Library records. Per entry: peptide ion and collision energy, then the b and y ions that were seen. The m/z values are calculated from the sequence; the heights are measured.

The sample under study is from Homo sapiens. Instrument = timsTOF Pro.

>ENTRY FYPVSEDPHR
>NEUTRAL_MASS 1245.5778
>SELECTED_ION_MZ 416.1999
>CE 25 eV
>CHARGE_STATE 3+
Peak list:
311.139|31.10 (b2)
312.178|52.15 (y2)
409.231|100.00 (y3)
468.730|33.50 (y8^2+)
507.260|9.57 (b4)
524.258|20.09 (y4)
653.300|36.35 (y5)
723.335|29.17 (b6)
740.332|89.94 (y6)
839.401|35.40 (y7)
936.453|25.37 (y8)

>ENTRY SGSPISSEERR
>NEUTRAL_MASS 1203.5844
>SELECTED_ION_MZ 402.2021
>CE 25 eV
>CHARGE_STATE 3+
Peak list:
338.672|66.11 (y5^2+)
382.188|100.00 (y6^2+)
438.730|99.17 (y7^2+)
487.257|87.11 (y8^2+)
559.283|48.39 (y10^2+)
589.305|27.42 (y4)
676.337|34.67 (y5)
763.369|44.36 (y6)
876.453|65.33 (y7)

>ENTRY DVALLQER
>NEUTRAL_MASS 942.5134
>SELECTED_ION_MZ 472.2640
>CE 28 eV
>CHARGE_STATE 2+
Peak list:
286.140|100.00 (b3)
304.162|48.36 (y2)
432.220|82.76 (y3)
545.304|84.42 (y4)
640.366|59.03 (b6)
658.388|39.36 (y5)
729.425|69.68 (y6)

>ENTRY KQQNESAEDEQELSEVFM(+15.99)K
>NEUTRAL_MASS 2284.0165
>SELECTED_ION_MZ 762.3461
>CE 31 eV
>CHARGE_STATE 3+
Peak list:
294.148|21.08 (y2)
358.172|55.86 (b6^2+)
385.219|73.05 (b3)
441.217|14.22 (y3)
458.212|71.09 (b8^2+)
499.262|41.19 (b4)
515.725|40.19 (b9^2+)
540.285|53.91 (y4)
563.776|46.56 (y9^2+)
580.247|25.49 (b10^2+)
628.297|66.65 (y10^2+)
628.305|64.21 (b5)
644.276|100.00 (b11^2+)
669.328|38.23 (y5)
708.797|46.56 (b12^2+)
715.337|21.08 (b6)
756.360|68.12 (y6)
765.339|55.37 (b13^2+)
786.374|30.40 (b7)
808.855|43.63 (b14^2+)
869.444|76.46 (y7)
873.377|38.23 (b15^2+)
915.417|31.37 (b8)
922.911|49.02 (b16^2+)
998.486|13.23 (y8)
1030.444|24.02 (b9)
1126.545|35.30 (y9)
1159.486|33.81 (b10)
1287.545|27.93 (b11)
1370.614|34.30 (y11)
1416.587|32.35 (b12)

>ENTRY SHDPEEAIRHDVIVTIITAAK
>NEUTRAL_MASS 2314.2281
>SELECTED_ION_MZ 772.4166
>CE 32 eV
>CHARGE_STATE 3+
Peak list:
225.098|45.46 (b2)
289.187|28.42 (y3)
340.125|3.41 (b3)
390.235|20.84 (y4)
566.221|20.84 (b5)
586.776|37.89 (b10^2+)
644.289|45.46 (b11^2+)
693.823|24.24 (b12^2+)
718.933|37.11 (y13^2+)
750.365|26.15 (b13^2+)
816.519|31.05 (y8)
850.424|17.04 (b15^2+)
875.515|35.23 (y16^2+)
963.508|26.51 (b17^2+)
988.562|100.00 (y18^2+)
1035.485|19.70 (b9)
1046.076|32.96 (y19^2+)
1085.069|20.08 (b20^2+)